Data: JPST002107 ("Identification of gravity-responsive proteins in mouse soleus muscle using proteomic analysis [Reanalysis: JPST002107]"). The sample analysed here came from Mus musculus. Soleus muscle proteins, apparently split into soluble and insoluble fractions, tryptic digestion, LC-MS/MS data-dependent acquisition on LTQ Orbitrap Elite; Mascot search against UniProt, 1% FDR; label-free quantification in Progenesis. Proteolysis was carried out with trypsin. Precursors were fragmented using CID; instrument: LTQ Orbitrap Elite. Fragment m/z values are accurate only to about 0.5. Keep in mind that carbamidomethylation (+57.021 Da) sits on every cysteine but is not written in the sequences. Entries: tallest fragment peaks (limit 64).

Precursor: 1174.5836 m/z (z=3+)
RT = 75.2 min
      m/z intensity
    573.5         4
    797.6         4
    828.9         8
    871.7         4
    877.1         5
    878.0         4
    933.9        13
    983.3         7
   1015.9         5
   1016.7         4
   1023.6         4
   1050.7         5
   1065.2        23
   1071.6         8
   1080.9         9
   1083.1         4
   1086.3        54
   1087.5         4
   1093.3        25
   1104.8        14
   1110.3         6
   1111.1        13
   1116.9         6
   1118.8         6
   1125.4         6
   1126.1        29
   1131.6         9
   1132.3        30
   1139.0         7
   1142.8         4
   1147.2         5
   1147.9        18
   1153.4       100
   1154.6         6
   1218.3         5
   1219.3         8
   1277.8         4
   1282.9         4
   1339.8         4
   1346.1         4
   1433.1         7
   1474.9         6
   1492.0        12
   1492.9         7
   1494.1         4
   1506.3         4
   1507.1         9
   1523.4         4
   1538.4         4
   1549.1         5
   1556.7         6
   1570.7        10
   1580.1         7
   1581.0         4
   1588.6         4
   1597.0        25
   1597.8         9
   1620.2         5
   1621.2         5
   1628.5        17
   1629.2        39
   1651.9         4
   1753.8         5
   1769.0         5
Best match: AGHPFM[+15.9949]WNEHLGYVLTCPSNLGTGLRGGVHVK at M+1 (75%) or AGHPFM[+15.9949]WN[+0.9840]EHLGYVLTCPSNLGTGLRGGVHVK (5%)
Protein match: Creatine kinase M-type (Ckm, P07310)
Protein's organism: Mus musculus
Fragment matches, taking the likeliest candidate: {"y17(2+)": 877.1, "y18(2+)": 933.9, "y19(2+)": 983.3, "y10": 1023.6, "y11": 1080.9, "y29(3+)": 1086.3, "y21(2+)": 1093.3, "y30(3+)": 1131.6, "y23(2+)": 1218.3, "y24(2+)": 1282.9, "y25(2+)": 1339.8, "y26(2+)": 1433.1, "y15-NH3": 1474.9, "y15 or b27(2+)": 1492.0, "y27(2+)": 1506.3, "b13": 1556.7, "y28(2+)": 1580.1, "y29(2+)": 1628.5, "y16": 1651.9, "b15": 1769.0}